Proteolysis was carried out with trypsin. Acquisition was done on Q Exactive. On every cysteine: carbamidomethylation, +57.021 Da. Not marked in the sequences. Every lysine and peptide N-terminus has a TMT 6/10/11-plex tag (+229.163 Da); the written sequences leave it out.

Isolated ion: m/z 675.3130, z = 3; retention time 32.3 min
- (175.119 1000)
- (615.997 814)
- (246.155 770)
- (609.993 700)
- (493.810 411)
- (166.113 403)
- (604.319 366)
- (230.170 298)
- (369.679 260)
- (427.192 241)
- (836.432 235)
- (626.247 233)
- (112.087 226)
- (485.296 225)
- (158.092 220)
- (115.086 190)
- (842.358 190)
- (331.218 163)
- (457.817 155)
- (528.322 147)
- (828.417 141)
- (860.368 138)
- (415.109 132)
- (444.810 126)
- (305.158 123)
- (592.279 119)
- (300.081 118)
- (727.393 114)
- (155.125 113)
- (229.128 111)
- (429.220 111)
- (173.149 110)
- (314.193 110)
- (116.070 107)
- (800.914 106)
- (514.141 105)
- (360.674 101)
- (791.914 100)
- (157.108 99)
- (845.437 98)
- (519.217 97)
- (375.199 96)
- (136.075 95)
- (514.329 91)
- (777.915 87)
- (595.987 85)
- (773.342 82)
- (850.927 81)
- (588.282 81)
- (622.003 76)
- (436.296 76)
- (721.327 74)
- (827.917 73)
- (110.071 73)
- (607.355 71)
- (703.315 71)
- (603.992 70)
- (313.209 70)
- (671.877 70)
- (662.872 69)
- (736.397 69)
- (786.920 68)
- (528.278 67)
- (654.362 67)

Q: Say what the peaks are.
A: 175.119: y1 +R, 246.155: y2 +A, 375.199: y3 +E, 514.329: b2 +QR, 436.296: b3²⁺ +K, 493.810: b4²⁺ +D, 157.108: y1-H2O, 158.092: y1-NH3, 229.128: y2-NH3, 773.342: y7-H3PO4, 485.296: b4-NH3²⁺, 528.322: b5-H3PO4²⁺, 604.319: b6-NH3²⁺, 112.087: imm R-NH3, 230.170: whole tag

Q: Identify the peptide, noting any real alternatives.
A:
1) QRKDS[+79.9663]AS[+79.9663]EEEAR - 99%